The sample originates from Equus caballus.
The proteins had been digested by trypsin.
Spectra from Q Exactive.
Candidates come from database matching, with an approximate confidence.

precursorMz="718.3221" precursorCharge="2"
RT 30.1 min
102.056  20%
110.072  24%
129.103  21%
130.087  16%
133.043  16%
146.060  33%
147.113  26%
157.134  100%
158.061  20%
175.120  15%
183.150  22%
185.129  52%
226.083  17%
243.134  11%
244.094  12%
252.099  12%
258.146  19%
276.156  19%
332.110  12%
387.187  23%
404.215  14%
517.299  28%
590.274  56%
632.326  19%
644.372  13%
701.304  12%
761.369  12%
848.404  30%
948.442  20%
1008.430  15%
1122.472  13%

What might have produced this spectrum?
ALENC(+57.02)SEDLQEK (confidence 99%)

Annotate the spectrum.
102.056 is imm. E, 129.103 is y1-H2O, 130.087 is y1-NH3, 133.043 is imm. C(cam), 147.113 is y1, 157.134 is a2, 185.129 is b2, 226.083 is internal-EN-H2O, 243.134 is internal-LE, 244.094 is internal-EN, 258.146 is y2-H2O, 276.156 is y2, 332.110 is internal-SED, 387.187 is y3-NH3, 404.215 is y3, 517.299 is y4, 632.326 is y5, 761.369 is y6, 848.404 is y7, 1008.430 is y8, 1122.472 is y9

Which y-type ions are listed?
y1, y2, y3, y4, y5, y6, y7, y8 and y9.

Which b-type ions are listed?
b2.

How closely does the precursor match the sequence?
Theory gives m/z 718.3221; the error is then 0.0 ppm.

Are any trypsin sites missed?
No missed sites.